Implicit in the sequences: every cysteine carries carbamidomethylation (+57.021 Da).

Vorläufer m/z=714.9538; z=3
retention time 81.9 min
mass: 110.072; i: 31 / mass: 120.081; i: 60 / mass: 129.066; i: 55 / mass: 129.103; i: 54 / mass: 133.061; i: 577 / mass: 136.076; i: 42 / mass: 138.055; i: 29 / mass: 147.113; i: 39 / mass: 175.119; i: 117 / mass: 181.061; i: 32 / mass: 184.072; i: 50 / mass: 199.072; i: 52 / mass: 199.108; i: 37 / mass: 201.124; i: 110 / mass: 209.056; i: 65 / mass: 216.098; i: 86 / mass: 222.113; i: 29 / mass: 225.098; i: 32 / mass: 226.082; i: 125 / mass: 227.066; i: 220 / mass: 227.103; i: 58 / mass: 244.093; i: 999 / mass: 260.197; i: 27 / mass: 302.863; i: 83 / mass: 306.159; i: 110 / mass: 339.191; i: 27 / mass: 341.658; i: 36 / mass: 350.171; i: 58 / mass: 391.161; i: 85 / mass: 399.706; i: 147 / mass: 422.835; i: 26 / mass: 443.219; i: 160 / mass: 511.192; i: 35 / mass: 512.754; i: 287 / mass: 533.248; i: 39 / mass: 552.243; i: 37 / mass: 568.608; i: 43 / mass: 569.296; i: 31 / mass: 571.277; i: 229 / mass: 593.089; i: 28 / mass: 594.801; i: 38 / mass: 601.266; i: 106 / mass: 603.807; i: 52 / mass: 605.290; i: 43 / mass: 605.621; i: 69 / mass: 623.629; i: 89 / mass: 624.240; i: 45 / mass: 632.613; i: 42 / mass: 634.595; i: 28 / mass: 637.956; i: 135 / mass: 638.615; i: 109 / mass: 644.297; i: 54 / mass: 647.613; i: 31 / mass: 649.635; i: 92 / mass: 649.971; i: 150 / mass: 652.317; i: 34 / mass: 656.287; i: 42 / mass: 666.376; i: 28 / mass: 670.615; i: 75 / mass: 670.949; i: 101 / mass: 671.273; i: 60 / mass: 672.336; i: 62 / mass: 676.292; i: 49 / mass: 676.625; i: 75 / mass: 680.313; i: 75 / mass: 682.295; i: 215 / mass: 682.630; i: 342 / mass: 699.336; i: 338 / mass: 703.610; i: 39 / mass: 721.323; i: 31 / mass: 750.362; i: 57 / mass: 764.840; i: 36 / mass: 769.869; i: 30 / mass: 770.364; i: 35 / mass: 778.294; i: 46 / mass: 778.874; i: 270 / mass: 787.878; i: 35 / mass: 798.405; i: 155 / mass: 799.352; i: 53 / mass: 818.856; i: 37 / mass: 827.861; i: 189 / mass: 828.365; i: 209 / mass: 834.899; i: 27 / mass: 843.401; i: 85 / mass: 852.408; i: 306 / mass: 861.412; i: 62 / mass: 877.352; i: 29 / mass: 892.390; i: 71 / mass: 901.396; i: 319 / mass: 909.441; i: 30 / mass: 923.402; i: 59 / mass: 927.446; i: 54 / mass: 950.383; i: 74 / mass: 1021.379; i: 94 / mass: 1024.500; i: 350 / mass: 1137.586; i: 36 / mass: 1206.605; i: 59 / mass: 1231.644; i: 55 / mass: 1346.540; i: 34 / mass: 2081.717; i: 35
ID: DQFGS[Phospho]SHS[Phospho]LPEVQQHMR (confidence 0.90); DQFGSS[Phospho]HS[Phospho]LPEVQQHMR (confidence 0.10)
These differ only in where the modification sits.
Modified residues: phosphorylation on S5 and phosphorylation on S8
Mass error: +0.2 ppm
Matched intensity: 58%
Cleavages seen: 13 of 16
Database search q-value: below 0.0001
Protein: Protein piccolo (PCLO, Q9Y6V0)
Location: 4390-4406
Precursor neutral mass: 2141.840 Da
Stretches of unproven order: D1-Q2, G4-S5, H7-S8
Peak labels (first sequence): 175.119 y1; 306.159 y2; 443.219 y3; 222.113 y3++; 571.277 y4; 699.336 y5; 350.171 y5++; 798.405 y6; 399.706 y6++; 927.446 y7; 1024.500 y8; 512.754 y8++; 1137.586 y9; 569.296 y9++; 721.323 y11++; 764.840 y12++; 950.383 y15++; 244.093 b2; 391.161 b3; 341.658 y5-NH3++; 909.441 y7-H2O; 1206.605 y10-H3PO4; 603.807 y10-H3PO4++; 672.336 y11-H3PO4++; 799.352 y13-H3PO4++; 827.861 y14-H3PO4++; 901.396 y15-H3PO4++; 226.082 b2-H2O; 227.066 b2-NH3; 1021.379 b9-H3PO4; 511.192 b9-H3PO4++; 624.240 b11-H3PO4++; 1346.540 b12-H3PO4; 216.098 a2; 682.295 prec-H3PO4+++; 199.108 internal-PE-CO; 225.098 internal-SH; 227.103 internal-PE; 110.072 immonium H; 120.081 immonium F; 682.630 prec-H3PO4+++ 13C; 828.365 y14-H3PO4++ 13C

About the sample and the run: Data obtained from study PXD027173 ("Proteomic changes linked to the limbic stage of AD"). Taxonomy: Homo sapiens. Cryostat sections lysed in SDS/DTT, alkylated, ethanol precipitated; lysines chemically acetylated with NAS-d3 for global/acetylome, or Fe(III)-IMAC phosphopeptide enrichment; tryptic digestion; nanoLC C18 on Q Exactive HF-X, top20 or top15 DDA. The sample was digested using trypsin. Peptides were fragmented with HCD.